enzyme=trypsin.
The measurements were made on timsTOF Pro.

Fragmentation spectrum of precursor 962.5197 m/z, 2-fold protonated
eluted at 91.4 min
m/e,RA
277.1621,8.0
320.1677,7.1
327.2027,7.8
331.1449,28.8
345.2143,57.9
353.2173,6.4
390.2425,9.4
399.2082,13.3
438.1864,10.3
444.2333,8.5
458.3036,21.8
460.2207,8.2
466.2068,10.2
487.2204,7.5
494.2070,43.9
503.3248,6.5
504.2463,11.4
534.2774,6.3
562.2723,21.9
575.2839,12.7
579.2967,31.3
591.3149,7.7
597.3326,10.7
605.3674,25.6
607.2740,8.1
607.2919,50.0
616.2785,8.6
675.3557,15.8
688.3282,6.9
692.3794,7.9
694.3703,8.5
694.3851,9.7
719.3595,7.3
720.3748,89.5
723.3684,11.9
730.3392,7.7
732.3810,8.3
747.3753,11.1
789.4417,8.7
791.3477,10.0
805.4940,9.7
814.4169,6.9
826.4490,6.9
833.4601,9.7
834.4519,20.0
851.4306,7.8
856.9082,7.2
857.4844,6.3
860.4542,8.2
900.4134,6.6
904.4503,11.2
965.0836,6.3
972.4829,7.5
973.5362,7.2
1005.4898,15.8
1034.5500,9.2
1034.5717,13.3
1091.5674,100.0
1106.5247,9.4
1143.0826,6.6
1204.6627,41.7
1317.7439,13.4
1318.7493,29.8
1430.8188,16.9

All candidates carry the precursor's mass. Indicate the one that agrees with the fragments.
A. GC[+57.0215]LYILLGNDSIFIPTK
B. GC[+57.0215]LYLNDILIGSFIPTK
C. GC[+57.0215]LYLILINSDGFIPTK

A = GC[+57.0215]LYILLGNDSIFIPTK.

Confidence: 99%
Explained peaks: 345.21 y3 | 458.30 y4 | 605.37 y5 | 805.49 y7 | 1034.55 y9 | 1091.57 y10 | 1204.66 y11 | 1317.74 y12 | 1430.82 y13 | 331.14 b3 | 494.21 b4 | 607.29 b5 | 720.37 b6 | 833.46 b7 | 327.20 y3-H2O | 579.30 a5 | 692.38 a6 | 390.24 int(LYI) | 503.32 int(LYIL)